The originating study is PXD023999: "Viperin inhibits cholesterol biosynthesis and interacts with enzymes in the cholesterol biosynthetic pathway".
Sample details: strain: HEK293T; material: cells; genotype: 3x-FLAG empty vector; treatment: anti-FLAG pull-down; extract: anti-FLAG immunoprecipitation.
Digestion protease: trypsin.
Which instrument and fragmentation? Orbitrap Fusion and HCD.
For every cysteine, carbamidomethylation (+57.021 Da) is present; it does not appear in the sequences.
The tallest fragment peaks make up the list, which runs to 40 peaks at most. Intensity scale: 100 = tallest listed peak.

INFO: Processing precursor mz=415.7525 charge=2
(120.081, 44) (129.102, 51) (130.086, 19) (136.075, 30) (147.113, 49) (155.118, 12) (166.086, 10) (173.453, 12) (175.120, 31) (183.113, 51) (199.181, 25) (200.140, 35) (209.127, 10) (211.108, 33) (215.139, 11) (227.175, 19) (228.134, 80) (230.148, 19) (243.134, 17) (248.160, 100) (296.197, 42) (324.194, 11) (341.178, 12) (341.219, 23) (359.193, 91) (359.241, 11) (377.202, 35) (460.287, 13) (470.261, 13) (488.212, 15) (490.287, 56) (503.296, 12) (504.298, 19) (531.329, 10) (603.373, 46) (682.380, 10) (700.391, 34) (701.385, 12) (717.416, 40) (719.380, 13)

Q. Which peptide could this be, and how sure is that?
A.
1. LNLLETK: 98%

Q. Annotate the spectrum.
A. 129.102 -> y1-H2O, 130.086 -> y1-NH3, 147.113 -> y1, 199.181 -> int. LL-CO, 200.140 -> a2, 211.108 -> b2-NH3, 215.139 -> int. LE-CO, 227.175 -> int. LL, 228.134 -> b2, 230.148 -> y2-H2O, 243.134 -> int. LE, 248.160 -> y2, 324.194 -> b3-NH3, 341.219 -> b3, 359.193 -> y3-H2O, 377.202 -> y3, 470.261 -> int. NLLE, 490.287 -> y4, 603.373 -> y5, 700.391 -> y6-NH3, 717.416 -> y6

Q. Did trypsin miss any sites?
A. Count: 0.

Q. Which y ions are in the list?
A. y1, y2, y3, y4, y5 and y6.

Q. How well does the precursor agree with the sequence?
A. The error is -0.6 ppm relative to the theoretical m/z of 415.7527.

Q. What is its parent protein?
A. Protein PAT1 homolog 1 (PATL1, Q86TB9), residues 756 to 762 (not unique: other genes encoding it, 1).